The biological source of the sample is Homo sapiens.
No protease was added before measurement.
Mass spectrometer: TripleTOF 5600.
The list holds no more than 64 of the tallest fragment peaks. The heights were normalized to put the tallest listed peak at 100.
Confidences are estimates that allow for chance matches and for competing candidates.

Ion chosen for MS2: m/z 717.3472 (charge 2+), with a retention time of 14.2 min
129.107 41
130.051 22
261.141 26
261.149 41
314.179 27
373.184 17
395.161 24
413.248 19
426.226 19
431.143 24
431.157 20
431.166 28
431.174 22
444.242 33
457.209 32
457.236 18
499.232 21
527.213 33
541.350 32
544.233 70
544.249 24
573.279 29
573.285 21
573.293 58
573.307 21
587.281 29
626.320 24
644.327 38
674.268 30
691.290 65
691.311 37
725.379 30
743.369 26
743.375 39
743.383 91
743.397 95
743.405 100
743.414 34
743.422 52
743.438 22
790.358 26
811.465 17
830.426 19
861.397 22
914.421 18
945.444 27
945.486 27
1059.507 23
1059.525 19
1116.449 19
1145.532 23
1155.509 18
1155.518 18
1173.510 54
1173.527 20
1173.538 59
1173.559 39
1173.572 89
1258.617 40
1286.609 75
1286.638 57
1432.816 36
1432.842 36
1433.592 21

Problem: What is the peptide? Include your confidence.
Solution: DSKLEAVSDNNLE (99%)

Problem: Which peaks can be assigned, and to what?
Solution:
743.397 → b7+
1286.609 → b12+
691.290 → y6+
1173.538 → b11+
1258.617 → a12+
644.327 → b6+
444.242 → b4+
457.209 → internal DNNL
725.379 → b7-H2O+
674.268 → y6-NH3+
587.281 → b11++
945.444 → b9+
790.358 → y7+
261.141 → y2+
626.320 → b6-H2O+
1059.507 → b10+
1145.532 → a11+
130.051 → y1-H2O+
861.397 → y8+
573.285 → b5+
431.157 → internal SDNN
426.226 → b4-H2O+
830.426 → b8+
1155.518 → b11-H2O+

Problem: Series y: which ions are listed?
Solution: y2, y6, y7 and y8.

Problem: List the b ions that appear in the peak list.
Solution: b4, b5, b6, b7, b8, b9, b10, b11 and b12.

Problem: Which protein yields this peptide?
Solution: Protein PALS2 (PALS2, Q9NZW5), residues 46 to 58.